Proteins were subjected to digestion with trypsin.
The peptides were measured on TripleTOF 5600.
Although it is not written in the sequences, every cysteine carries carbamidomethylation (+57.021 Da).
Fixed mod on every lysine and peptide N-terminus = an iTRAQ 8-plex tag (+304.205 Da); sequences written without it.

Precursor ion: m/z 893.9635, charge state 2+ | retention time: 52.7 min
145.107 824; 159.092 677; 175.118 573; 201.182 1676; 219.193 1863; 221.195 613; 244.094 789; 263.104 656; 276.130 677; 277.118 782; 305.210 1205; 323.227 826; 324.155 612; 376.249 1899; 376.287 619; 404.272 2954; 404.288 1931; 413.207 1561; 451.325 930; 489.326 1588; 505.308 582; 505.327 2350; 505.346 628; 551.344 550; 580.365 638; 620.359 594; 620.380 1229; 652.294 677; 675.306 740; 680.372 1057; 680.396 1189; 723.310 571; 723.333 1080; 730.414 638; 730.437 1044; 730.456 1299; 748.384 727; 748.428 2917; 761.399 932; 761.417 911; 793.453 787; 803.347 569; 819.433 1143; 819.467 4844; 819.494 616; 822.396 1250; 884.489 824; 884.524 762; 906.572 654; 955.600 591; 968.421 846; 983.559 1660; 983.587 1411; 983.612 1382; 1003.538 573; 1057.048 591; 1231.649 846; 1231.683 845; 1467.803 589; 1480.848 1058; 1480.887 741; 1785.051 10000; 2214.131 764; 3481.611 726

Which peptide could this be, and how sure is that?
{"ALMQAPSLDFDQF": 0.99}

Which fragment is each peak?
276.130 is y2-H2O | 277.118 is y2-NH3 | 305.210 is cleaved tag | 376.249 is b1 | 489.326 is b2 | 620.380 is b3 | 730.414 is b4-H2O | 748.428 is b4 | 819.467 is b5 | 968.421 is y8 | 1003.538 is b7 | 1231.683 is b9

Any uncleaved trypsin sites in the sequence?
No, none.

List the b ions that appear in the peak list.
b1, b2, b3, b4, b5, b7 and b9.